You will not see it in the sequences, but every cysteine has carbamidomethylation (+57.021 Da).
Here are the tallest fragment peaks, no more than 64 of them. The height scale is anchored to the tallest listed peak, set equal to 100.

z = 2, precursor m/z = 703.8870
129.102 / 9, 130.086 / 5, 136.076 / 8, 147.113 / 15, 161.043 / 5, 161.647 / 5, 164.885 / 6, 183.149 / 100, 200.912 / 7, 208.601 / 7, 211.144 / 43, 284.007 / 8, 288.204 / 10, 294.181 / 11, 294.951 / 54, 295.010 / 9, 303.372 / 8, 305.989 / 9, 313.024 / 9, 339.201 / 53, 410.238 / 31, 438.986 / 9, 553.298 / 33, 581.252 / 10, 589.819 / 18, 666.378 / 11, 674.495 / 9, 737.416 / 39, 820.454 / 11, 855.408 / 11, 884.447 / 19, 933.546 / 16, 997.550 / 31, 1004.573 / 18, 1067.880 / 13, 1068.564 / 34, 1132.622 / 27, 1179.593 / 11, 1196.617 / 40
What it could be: {"PIQALM[+15.9949]AISATFK": "firm, 99%"}
Calculated mass: 1405.7639 Da
Mass error: -3.2 ppm
Matched intensity: 69%
Neutral mass: 1405.759 Da
Order not shown by the fragments: P1-I2, S9-T11
Interpreted peaks: [(147.113, "y1"), (294.181, "y2"), (553.298, "y5"), (666.378, "y6"), (737.416, "y7"), (884.447, "y8"), (997.550, "y9"), (1068.564, "y10"), (1196.617, "y11"), (211.144, "b2"), (339.201, "b3"), (410.238, "b4"), (129.102, "y1-H2O"), (130.086, "y1-NH3"), (820.454, "y8-CH4SO"), (1004.573, "y10-CH4SO"), (1179.593, "y11-NH3"), (589.819, "y11-H2O++"), (183.149, "a2")]

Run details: This one is from Homo sapiens. The protease used was trypsin. Fragmented using HCD.